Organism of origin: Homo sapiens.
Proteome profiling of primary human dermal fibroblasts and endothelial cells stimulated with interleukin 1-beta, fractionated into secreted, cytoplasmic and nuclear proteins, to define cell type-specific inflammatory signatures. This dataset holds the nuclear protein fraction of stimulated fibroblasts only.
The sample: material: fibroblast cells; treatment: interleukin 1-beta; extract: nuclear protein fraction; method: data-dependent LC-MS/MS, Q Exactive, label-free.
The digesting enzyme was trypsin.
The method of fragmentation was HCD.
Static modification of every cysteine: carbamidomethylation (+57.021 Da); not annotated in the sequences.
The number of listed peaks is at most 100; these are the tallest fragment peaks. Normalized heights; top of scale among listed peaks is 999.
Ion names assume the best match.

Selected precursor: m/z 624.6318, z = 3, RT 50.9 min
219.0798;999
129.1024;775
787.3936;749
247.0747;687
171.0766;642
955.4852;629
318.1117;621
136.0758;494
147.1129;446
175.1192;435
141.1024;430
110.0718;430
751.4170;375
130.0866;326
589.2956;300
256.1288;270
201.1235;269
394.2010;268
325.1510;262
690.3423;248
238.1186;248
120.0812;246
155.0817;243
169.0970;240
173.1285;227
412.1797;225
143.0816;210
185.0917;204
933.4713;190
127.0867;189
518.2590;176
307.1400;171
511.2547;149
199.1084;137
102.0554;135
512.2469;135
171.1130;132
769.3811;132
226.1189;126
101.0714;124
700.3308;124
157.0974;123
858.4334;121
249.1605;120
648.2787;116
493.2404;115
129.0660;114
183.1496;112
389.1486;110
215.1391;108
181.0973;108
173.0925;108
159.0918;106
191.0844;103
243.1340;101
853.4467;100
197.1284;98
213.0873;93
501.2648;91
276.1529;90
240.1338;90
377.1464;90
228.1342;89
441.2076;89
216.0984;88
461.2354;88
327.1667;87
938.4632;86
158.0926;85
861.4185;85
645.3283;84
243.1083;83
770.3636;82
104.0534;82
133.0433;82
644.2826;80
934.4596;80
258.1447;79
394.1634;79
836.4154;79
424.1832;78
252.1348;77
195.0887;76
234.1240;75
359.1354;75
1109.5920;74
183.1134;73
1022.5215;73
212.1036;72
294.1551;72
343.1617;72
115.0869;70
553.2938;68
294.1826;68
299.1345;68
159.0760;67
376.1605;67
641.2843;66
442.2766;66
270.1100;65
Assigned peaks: y_1 +K = 147.11, y_2 +E = 276.15, y_4 +NA = 461.24, y_5 +G = 518.26, y_6 +A = 589.30, y_7 +T = 690.34, y_8 +P = 787.39, y_8^2 = 394.20, y_9 +A = 858.43, y_10 +P = 955.49, b_2 +DM = 247.07, b_3 +A = 318.11, b_4 +A = 389.15, y_1-18 = 129.10, y_1-17 = 130.09, y_2-18 = 258.14, y_8-18 = 769.38, y_8-17 = 770.36, y_10-17 = 938.46, a_2 = 219.08, internal APG = 226.12, internal PGT-18 = 238.12, internal AAP = 240.13, internal AGN = 243.11, internal PGT = 256.13, internal APGT = 327.17, internal PGTS = 343.16, internal PTAGN = 441.21, internal PTAGNA = 512.25, E immonium = 102.06, M immonium = 104.05
Sequence: DMAAPGTSSVPAPTAGNAEK, secure
Theoretical neutral mass: 1870.8731 Da; Bonds covered: 12 of 19; Source protein: Probable ATP-dependent RNA helicase DDX46 (DDX46, Q7L014); Location: 829-848; Taxon: Homo sapiens; Stretches of unproven order: D1-M2, P5-V10, N17-A18